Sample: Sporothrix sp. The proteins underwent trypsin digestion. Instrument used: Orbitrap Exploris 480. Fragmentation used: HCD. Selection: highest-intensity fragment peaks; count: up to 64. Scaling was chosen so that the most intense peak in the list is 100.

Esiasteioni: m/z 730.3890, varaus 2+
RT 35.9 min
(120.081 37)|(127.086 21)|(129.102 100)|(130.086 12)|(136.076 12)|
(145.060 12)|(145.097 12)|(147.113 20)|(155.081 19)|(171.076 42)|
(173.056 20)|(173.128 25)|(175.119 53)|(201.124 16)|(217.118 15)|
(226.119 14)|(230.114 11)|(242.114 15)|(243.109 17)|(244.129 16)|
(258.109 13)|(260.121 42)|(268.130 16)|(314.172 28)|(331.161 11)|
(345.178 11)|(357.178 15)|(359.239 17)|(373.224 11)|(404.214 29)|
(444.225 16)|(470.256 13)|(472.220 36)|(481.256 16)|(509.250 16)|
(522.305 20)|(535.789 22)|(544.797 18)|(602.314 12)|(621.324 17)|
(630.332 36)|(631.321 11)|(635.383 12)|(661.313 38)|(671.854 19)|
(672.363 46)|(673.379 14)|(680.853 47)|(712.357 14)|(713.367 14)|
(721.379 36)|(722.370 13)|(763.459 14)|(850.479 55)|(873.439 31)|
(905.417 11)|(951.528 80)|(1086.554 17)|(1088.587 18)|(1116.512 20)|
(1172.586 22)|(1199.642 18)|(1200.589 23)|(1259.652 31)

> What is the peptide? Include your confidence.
{"VTGGGHTSQIYAIR": "very strong, 99%"}

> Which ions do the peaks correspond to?
951.528 = y8, 850.479 = y7, 175.119 = y1, 680.853 = y13++, 630.332 = y12++, 721.379 = precursor-H2O++, 1259.652 = y12, 173.128 = a2, 535.789 = y9-H2O++, 522.305 = y4, 671.854 = y13-H2O++, 544.797 = y9++, 1088.587 = y9, 359.239 = y3, 621.324 = y12-H2O++, 201.124 = b2, 481.256 = a6, 509.250 = b6, 635.383 = y5, 136.076 = imm. Y